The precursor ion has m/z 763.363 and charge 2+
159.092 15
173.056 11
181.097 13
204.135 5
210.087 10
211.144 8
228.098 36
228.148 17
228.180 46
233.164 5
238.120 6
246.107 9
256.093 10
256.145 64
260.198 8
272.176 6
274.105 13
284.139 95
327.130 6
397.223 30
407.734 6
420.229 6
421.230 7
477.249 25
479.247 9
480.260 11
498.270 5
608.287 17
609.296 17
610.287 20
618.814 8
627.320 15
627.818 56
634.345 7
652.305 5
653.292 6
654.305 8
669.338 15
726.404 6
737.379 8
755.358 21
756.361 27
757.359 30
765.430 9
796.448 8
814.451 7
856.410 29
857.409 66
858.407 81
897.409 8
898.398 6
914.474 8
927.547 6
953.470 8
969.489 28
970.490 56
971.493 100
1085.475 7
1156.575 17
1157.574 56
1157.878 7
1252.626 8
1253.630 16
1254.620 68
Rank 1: DGTPWLTFMGC[+57.0215]LK
Match confidence: almost certain
Other contenders: -
Molecular formula: C69H104N16O19S2
Monoisotopic mass: 1524.7105 Da
Explained intensity: 15%
Backbone bonds with an ion: 9 of 12
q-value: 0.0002
Species: Equus caballus
Order taken from the database: D1-G2, P4-W5, L12-K13
Fragment matches:
159.092 15 imm W
173.056 11 b2+
181.097 13 none
204.135 5 none
210.087 10 none
211.144 8 none
228.098 36 none
228.148 17 none
228.180 46 none
233.164 5 none
238.120 6 none
246.107 9 a3+
256.093 10 b3-H2O+
256.145 64 none
260.198 8 y2+
272.176 6 none
274.105 13 b3+
284.139 95 none
327.130 6 none
397.223 30 none
407.734 6 none
420.229 6 y3+
421.230 7 none
477.249 25 y4+
479.247 9 none
480.260 11 none
498.270 5 none
608.287 17 y5+
609.296 17 none
610.287 20 none
618.814 8 none
627.320 15 none
627.818 56 none
634.345 7 none
652.305 5 b6-H2O+
653.292 6 none
654.305 8 none
669.338 15 none
726.404 6 none
737.379 8 none
755.358 21 y6+
756.361 27 none
757.359 30 none
765.430 9 none
796.448 8 none
814.451 7 none
856.410 29 y7+
857.409 66 none
858.407 81 none
897.409 8 none
898.398 6 none
914.474 8 none
927.547 6 none
953.470 8 none
969.489 28 y8+
970.490 56 none
971.493 100 none
1085.475 7 none
1156.575 17 none
1157.574 56 none
1157.878 7 none
1252.626 8 y10+
1253.630 16 none
1254.620 68 none

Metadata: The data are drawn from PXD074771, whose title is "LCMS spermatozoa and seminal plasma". Sampled organism(s): Equus caballus. Conditions of this sample: material: seminal plasma. Protease: trypsin. Fragmentation was carried out by HCD, with Q Exactive HF as the instrument.